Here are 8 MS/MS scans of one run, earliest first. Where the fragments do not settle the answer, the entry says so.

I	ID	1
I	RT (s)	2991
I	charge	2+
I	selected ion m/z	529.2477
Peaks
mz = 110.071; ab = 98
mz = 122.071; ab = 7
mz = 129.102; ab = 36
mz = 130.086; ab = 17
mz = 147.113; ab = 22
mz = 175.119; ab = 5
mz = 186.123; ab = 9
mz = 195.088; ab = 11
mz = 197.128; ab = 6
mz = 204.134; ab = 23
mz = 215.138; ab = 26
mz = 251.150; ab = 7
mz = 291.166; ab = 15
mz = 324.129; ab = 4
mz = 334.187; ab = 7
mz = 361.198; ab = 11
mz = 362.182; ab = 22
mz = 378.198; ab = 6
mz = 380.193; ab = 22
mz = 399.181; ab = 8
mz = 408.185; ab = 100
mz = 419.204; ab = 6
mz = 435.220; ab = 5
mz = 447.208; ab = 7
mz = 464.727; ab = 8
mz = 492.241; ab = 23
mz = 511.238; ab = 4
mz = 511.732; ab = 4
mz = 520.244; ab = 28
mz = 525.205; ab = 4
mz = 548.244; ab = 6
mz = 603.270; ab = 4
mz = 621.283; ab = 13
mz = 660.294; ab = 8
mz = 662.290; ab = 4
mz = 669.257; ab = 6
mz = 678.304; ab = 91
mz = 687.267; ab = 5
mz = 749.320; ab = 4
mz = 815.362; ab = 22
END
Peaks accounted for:
| m/z | ion |
|---|---|
| 110.071 | immonium H |
| 129.102 | y1-H2O |
| 130.086 | y1-NH3 |
| 147.113 | y1 |
| 186.123 | y2-H2O |
| 195.088 | HG internal |
| 204.134 | y2 |
| 215.138 | a2 |
| 251.150 | LH internal |
| 291.166 | y3 |
| 324.129 | HGE internal |
| 362.182 | b3-H2O |
| 378.198 | y4 |
| 380.193 | b3 |
| 399.181 | y9-H2O++ |
| 408.185 | y9++ |
| 419.204 | b4-H2O |
| 435.220 | y5 |
| 464.727 | y10++ |
| 492.241 | y6 |
| 520.244 | precursor-H2O++ |
| 548.244 | b5-H2O |
| 603.270 | y7-H2O |
| 621.283 | y7 |
| 660.294 | y8-H2O |
| 662.290 | b7-H2O |
| 678.304 | y8 |
| 749.320 | b8-H2O |
| 815.362 | y9 |
Likeliest peptide: ELHGEGGSSGK
Conf.: very high
Monoisotopic mass: 1056.4836 Da | Precursor error: -2.6 ppm | Specificity: one end was not made by the enzyme | Residues the ladder does not order: none

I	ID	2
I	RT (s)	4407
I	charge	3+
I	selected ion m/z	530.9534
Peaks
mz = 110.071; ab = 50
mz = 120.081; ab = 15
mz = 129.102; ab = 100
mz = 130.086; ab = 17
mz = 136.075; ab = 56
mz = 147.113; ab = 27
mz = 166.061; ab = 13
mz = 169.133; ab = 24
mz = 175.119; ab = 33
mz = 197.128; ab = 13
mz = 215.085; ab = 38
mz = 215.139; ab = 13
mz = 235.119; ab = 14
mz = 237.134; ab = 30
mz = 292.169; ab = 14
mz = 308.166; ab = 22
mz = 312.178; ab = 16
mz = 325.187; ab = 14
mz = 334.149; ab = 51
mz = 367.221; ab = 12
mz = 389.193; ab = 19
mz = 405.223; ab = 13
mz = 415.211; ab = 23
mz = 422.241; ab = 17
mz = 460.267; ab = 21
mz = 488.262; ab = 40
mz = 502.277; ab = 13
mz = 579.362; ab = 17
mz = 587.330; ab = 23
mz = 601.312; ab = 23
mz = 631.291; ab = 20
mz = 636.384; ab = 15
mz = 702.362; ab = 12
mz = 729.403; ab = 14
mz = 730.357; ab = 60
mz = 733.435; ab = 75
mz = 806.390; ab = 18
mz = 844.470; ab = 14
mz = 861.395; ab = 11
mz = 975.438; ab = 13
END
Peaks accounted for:
| m/z | ion |
|---|---|
| 110.071 | immonium H |
| 129.102 | y1-H2O |
| 130.086 | y1-NH3 |
| 136.075 | immonium Y |
| 147.113 | y1 |
| 215.085 | a2 |
| 325.187 | PVQ internal |
| 367.221 | y7++ |
| 389.193 | PGPH internal |
| 422.241 | PVQP internal |
| 488.262 | PGPHV internal |
| 579.362 | y5 |
| 587.330 | PGPHVV internal |
| 631.291 | b5 |
| 636.384 | y6 |
| 702.362 | a6 |
| 730.357 | b6 |
| 733.435 | y7 |
| 844.470 | y8-NH3 |
Likeliest peptide: C[Pyro-carbamidomethyl]VYKPVQPGPHVVK
Conf.: very low

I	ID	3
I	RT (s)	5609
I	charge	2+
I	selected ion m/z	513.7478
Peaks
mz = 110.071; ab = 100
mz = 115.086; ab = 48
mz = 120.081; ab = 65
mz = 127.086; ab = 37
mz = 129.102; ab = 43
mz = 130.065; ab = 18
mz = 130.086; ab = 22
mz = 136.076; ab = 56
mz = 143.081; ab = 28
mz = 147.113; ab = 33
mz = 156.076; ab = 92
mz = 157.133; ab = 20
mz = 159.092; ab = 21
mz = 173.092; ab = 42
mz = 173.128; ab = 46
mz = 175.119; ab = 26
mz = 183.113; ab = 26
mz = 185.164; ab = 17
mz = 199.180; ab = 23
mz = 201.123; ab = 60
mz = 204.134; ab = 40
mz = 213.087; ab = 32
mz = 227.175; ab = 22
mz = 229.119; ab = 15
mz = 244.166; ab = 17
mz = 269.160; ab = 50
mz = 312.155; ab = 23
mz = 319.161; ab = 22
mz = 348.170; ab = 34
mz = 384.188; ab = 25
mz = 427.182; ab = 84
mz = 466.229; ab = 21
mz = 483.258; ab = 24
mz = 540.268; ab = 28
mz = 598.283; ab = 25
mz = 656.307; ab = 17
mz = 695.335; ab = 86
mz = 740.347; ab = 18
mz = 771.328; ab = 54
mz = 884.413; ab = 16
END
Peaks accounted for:
| m/z | ion |
|---|---|
| 110.071 | immonium H |
| 156.076 | y1 |
| 173.128 | a2 |
| 183.113 | b2-H2O |
| 201.123 | b2 |
| 269.160 | y2 |
| 312.155 | PDV internal |
| 348.170 | y6++ |
| 384.188 | y3 |
| 427.182 | PDVD internal |
| 483.258 | y4 |
| 540.268 | PDVDL internal |
| 598.283 | y5 |
| 695.335 | y6 |
Likeliest peptide: ISMPDVDLH
Conf.: very high
Monoisotopic mass: 1025.4852 Da | Precursor error: -4.0 ppm | Specificity: one end was not made by the enzyme | Residues the ladder does not order: I1-S2

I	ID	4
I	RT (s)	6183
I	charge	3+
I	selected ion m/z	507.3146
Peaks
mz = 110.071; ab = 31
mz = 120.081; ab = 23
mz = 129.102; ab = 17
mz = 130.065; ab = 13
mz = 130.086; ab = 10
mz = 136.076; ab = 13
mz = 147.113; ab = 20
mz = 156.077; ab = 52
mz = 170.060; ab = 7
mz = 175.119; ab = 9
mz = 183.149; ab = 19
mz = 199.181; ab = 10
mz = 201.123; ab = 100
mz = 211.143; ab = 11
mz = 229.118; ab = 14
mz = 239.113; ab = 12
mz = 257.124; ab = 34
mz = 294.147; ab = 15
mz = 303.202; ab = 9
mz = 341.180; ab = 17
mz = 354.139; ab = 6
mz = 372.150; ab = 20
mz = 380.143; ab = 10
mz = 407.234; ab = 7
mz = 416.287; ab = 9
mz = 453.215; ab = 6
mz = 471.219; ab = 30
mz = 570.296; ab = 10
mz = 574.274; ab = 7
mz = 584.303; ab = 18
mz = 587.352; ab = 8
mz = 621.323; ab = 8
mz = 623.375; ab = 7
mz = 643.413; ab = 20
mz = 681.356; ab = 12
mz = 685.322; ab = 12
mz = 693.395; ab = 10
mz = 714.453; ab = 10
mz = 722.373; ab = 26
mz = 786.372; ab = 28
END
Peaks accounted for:
| m/z | ion |
|---|---|
| 110.071 | immonium H |
| 129.102 | y1-H2O |
| 130.086 | y1-NH3 |
| 147.113 | y1 |
| 199.181 | a2 |
| 303.202 | y3 |
| 416.287 | y4 |
| 643.413 | y7 |
| 693.395 | b6 |
| 714.453 | y8 |
Likeliest peptide: LLIHQ[Deamidated]SLAGGIIGVK
Conf.: low
Not ruled out: LLIHQSLAGGIIGVK isolated at M+1 (very low)
Either deamidation, or the instrument picked a heavier isotope.

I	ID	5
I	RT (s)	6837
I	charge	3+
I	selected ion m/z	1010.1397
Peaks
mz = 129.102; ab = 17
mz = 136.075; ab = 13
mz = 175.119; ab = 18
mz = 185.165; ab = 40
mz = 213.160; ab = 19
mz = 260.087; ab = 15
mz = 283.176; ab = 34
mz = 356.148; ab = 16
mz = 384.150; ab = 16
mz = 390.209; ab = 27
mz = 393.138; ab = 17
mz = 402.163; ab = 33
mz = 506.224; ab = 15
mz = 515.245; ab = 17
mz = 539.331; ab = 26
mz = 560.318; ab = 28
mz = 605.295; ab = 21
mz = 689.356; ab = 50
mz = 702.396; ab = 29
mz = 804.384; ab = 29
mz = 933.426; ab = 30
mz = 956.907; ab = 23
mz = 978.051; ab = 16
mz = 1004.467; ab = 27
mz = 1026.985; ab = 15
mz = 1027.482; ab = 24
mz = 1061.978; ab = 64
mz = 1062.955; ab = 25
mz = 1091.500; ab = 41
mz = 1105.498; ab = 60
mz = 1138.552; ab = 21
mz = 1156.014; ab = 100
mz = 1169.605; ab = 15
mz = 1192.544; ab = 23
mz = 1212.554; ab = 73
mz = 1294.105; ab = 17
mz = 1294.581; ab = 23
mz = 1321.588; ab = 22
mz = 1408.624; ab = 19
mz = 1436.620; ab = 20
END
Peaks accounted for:
| m/z | ion |
|---|---|
| 136.075 | immonium Y |
| 175.119 | y1 |
| 185.165 | a2 |
| 213.160 | b2 |
| 390.209 | y3 |
| 393.138 | DNY internal |
| 506.224 | LDNY internal |
| 560.318 | y5 |
| 605.295 | b5 |
| 689.356 | y6 |
| 804.384 | y7 |
| 933.426 | y8 |
| 956.907 | y17++ |
| 1004.467 | y9 |
| 1061.978 | y19++ |
| 1091.500 | y10 |
| 1105.498 | y20++ |
| 1156.014 | y21++ |
| 1192.544 | y11 |
| 1212.554 | y22++ |
| 1294.105 | y23++ |
| 1321.588 | y12 |
| 1408.624 | y25++ |
| 1436.620 | y13 |
Likeliest peptide: VLDNYLTSPLPEEVDETSAEDEGISQR, carrying a sodium ion in place of a proton (+21.982 Da) at an undetermined site
Conf.: high

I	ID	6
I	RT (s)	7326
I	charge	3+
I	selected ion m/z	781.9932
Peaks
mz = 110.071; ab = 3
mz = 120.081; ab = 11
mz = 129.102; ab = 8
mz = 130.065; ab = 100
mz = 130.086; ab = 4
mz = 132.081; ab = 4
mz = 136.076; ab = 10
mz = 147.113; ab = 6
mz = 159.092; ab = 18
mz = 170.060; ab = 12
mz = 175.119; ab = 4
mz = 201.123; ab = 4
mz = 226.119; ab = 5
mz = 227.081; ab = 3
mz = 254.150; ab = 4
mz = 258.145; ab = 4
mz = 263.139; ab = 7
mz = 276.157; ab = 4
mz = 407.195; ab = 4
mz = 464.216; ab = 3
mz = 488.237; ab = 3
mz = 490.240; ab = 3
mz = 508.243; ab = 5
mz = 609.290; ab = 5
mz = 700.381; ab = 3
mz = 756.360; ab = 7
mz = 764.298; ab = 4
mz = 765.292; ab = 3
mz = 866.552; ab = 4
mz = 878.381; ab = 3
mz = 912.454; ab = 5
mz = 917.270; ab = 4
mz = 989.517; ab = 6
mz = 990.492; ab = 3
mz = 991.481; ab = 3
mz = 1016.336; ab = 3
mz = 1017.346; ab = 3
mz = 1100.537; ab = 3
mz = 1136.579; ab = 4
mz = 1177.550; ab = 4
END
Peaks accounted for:
| m/z | ion |
|---|---|
| 120.081 | immonium F |
| 129.102 | y1-H2O |
| 130.086 | y1-NH3 |
| 136.076 | immonium Y |
| 147.113 | y1 |
| 159.092 | immonium W |
| 258.145 | y2-H2O |
| 276.157 | y2 |
| 407.195 | y3 |
| 490.240 | y4-H2O |
| 508.243 | y4 |
| 609.290 | y5 |
| 756.360 | y6 |
| 912.454 | y8 |
| 917.270 | b8 |
| 1016.336 | b9 |
| 1017.346 | b9 isotope |
| 1100.537 | y10 |
Likeliest peptide: WGEAGAEYVVESTGVFTTMEK + an iron(III) ion in place of three protons (+52.911 Da) (site open)
Conf.: high

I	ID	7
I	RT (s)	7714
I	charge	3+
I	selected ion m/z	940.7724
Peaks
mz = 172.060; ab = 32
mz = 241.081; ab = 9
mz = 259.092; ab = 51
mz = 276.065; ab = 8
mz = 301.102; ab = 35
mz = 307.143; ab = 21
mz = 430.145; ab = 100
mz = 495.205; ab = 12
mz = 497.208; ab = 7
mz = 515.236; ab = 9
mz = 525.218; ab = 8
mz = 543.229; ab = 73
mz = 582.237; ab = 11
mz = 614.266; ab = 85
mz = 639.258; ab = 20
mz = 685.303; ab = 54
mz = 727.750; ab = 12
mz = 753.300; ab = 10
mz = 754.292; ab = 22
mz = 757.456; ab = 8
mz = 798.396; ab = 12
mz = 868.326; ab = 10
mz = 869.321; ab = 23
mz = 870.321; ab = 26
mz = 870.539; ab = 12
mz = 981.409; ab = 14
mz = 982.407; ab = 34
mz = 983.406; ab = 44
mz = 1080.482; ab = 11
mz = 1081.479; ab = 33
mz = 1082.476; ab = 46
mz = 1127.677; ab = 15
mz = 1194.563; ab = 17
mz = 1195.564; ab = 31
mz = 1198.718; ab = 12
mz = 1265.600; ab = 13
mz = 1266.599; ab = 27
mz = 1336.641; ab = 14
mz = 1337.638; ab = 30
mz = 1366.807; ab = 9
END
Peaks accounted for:
| m/z | ion |
|---|---|
| 276.065 | b2 |
| 757.456 | y6 |
| 870.539 | y7 |
| 1127.677 | y10 |
| 1198.718 | y11 |
| 1366.807 | y13 |
Likeliest peptide: DC[Carbamidomethyl]VGPEVENAC[Carbamidomethyl]ANPAAGTVILLENLR with a potassium ion in place of a proton (+37.956 Da) (unlocalised)
Conf.: low

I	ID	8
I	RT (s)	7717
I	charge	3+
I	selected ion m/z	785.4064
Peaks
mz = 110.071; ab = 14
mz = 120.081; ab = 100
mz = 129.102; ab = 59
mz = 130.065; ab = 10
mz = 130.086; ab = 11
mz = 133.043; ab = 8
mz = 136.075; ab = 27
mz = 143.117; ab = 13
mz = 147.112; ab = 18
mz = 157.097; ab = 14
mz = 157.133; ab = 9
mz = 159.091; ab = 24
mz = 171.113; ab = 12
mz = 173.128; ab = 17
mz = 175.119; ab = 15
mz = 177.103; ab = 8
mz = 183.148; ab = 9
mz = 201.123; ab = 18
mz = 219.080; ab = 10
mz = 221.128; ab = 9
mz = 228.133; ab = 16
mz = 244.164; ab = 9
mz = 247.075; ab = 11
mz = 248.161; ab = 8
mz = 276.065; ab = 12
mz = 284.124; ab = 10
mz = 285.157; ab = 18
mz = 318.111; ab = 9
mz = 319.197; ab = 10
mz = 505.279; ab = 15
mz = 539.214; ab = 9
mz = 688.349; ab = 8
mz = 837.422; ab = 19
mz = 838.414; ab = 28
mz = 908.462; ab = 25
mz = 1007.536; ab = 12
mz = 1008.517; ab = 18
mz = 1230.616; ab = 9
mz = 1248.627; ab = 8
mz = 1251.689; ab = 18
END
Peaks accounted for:
| m/z | ion |
|---|---|
| 120.081 | immonium F |
| 129.102 | a2 |
| 130.086 | y1-NH3 |
| 136.075 | immonium Y |
| 143.117 | VA-CO internal |
| 147.112 | y1 |
| 157.097 | b2 |
| 159.091 | immonium W |
| 171.113 | VA internal |
| 228.133 | VQ internal |
| 248.161 | y2 |
| 285.157 | b3 |
| 319.197 | y3 |
| 505.279 | y4 |
| 837.422 | y7 |
| 908.462 | y8 |
| 1007.536 | y9 |
| 1230.616 | b11-H2O |
| 1248.627 | b11 |
Likeliest peptide: GVQYLN[Deamidated]EIKDSVVAGFQWATK
Conf.: moderate
Not ruled out: GVQYLNEIKDSVVAGFQWATK isolated at M+1 (very low)

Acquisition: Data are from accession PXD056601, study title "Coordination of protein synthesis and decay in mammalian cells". Material from Mus musculus was analysed. Peptides were generated by digestion with trypsin. Fragmentation: HCD; instrument: Orbitrap Exploris 480.